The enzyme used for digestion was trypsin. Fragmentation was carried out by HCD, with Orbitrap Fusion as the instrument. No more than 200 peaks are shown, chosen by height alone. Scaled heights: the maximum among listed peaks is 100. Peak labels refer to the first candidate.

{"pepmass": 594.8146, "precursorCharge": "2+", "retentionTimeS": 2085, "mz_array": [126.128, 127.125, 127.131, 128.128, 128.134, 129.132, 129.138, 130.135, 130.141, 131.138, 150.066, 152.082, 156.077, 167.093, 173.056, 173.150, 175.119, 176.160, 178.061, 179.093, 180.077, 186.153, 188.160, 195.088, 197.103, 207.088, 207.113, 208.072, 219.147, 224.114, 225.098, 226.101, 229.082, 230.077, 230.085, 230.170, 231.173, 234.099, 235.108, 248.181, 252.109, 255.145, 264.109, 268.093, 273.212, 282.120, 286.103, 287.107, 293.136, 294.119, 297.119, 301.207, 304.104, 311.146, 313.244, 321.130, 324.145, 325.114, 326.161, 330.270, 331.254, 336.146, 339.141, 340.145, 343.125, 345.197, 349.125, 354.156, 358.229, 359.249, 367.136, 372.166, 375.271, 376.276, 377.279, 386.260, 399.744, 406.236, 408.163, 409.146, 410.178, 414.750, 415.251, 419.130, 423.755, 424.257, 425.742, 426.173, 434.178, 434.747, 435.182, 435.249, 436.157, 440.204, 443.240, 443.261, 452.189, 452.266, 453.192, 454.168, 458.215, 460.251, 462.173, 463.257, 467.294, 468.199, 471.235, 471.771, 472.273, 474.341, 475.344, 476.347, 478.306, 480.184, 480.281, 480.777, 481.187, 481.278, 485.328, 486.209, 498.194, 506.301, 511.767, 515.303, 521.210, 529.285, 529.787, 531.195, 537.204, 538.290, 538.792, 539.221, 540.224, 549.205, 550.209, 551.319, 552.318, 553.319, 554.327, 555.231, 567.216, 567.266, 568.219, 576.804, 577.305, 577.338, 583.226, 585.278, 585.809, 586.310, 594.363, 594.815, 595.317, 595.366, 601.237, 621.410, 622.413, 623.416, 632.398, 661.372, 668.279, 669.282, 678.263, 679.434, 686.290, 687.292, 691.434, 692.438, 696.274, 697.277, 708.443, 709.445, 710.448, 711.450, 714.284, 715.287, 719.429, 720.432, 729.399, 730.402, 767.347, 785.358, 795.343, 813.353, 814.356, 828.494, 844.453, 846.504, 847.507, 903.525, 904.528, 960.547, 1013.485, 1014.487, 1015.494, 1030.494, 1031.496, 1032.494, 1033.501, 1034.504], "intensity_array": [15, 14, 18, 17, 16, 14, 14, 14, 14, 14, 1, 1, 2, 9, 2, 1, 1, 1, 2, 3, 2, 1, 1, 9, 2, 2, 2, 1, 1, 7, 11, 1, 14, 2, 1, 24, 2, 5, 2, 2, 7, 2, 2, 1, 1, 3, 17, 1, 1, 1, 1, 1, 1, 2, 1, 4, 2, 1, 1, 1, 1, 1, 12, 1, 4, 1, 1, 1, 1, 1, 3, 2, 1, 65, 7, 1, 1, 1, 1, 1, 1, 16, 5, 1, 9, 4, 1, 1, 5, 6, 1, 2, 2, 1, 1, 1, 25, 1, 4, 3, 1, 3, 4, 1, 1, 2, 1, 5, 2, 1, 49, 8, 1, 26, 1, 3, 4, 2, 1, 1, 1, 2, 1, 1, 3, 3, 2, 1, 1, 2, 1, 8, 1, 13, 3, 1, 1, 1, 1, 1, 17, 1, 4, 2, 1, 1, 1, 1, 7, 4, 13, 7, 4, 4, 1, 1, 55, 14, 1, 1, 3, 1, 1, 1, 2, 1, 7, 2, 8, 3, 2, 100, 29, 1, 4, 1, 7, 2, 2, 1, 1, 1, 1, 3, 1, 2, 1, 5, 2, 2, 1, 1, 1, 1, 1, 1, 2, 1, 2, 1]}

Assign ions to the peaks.
376.28 (y1 +K(tmt)); 475.34 (y2 +V); 622.41 (y3 +F); 709.45 (y4 +S); 846.50 (y5 +H); 423.76 (y5^2+); 903.53 (y6 +G); 452.27 (y6^2+); 960.55 (y7 +G); 480.78 (y7^2+); 538.29 (y8^2+ +D); 229.08 (b2 +(ac)-AD); 286.10 (b3 +G); 343.13 (b4 +G); 480.18 (b5 +H); 567.22 (b6 +S); 714.28 (b7 +F); 813.35 (b8 +V); 359.25 (y1-NH3); 691.43 (y4-H2O); 828.49 (y5-H2O); 414.75 (y5-H2O^2+); 443.26 (y6-H2O^2+); 471.77 (y7-H2O^2+); 529.29 (y8-H2O^2+); 268.09 (b3-H2O); 325.11 (b4-H2O); 462.17 (b5-H2O); 549.21 (b6-H2O); 696.27 (b7-H2O); 795.34 (b8-H2O); 452.19 (a5); 539.22 (a6); 686.29 (a7); 785.36 (a8); 585.81 (p-H2O^2+); 594.82 (p^2+); 167.09 (GH-CO internal); 173.06 (DG internal); 195.09 (GH internal); 197.10 (HS-CO internal); 207.09 (HS-H2O internal); 207.11 (SF-CO internal); 225.10 (HS internal); 230.08 (DGG internal); 235.11 (SF internal); 252.11 (GGH internal); 264.11 (GHS-H2O internal); 282.12 (GHS internal); 339.14 (GGHS internal); 354.16 (HSF-H2O internal); 367.14 (DGGH internal); 372.17 (HSF internal); 471.24 (HSFV internal); 230.17 (tag ion); 126.13 (reporter ion); 127.13 (reporter ion); 127.13 (reporter ion); 128.13 (reporter ion); 128.13 (reporter ion); 129.13 (reporter ion); 129.14 (reporter ion); 130.14 (reporter ion); 130.14 (reporter ion); 131.14 (reporter ion); 226.10 (HS internal isotope); 230.09 (b2 isotope); 231.17 (tag ion isotope); 287.11 (b3 isotope); 340.15 (GGHS internal isotope); 377.28 (y1 isotope); 415.25 (y5-H2O^2+ isotope); 424.26 (y5^2+ isotope); 453.19 (a5 isotope); 472.27 (y7-H2O^2+ isotope); 476.35 (y2 isotope); 481.19 (b5 isotope); 481.28 (y7^2+ isotope); 529.79 (y8-H2O^2+ isotope); 538.79 (y8^2+ isotope); 540.22 (a6 isotope); 550.21 (b6-H2O isotope); 568.22 (b6 isotope); 586.31 (p-H2O^2+ isotope); 595.32 (p^2+ isotope); 623.42 (y3 isotope); 687.29 (a7 isotope); 692.44 (y4-H2O isotope); 697.28 (b7-H2O isotope); 710.45 (y4 isotope); 711.45 (y4 2nd isotope); 715.29 (b7 isotope); 814.36 (b8 isotope); 847.51 (y5 isotope); 904.53 (y6 isotope)

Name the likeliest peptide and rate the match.
(ac)-ADGGHSFVK(tmt) 99%

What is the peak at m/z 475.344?
The peak at m/z 475.344 is y2: the last 2 residues (VK), charge 1+.